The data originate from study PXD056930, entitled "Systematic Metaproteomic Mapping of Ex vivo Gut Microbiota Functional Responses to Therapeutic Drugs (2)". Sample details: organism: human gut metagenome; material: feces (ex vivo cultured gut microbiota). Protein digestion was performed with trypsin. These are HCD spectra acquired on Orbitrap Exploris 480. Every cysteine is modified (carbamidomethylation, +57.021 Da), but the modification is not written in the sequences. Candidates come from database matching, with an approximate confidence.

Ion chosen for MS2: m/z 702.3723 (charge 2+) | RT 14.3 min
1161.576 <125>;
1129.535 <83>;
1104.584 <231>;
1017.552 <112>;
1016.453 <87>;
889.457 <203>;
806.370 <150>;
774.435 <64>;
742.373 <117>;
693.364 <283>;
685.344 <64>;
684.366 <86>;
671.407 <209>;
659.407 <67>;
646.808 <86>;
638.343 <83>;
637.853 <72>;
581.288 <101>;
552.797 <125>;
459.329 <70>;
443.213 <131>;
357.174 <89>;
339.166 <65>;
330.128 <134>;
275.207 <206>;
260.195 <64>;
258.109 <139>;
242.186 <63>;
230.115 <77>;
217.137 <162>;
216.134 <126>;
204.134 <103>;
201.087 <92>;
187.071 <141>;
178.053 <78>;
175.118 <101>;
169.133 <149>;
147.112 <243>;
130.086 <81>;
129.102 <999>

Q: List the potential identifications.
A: EGISKDDAEALKK
Estimated probability: 0.99
Lower-ranked matches: none in contention

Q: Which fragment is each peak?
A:
- 147.112: y1 +K
- 275.207: y2 +K
- 459.329: y4 +AL
- 659.407: y6 +AE
- 774.435: y7 +D
- 889.457: y8 +D
- 1017.552: y9 +K
- 1104.584: y10 +S
- 552.797: y10^2
- 637.853: y12^2 +GI
- 187.071: b2 +EG
- 1016.453: b10
- 1129.535: b11 +L
- 129.102: y1-H2O
- 130.086: y1-NH3
- 693.364: precursor-H2O^2

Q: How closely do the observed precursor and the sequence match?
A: Theory gives m/z 702.3725; the error is then -0.2 ppm.

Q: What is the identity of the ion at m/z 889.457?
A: mz=889.457; ion=y8; description=the last 8 residues (DDAEALKK), charge 1+

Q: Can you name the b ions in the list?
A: b2, b10 and b11.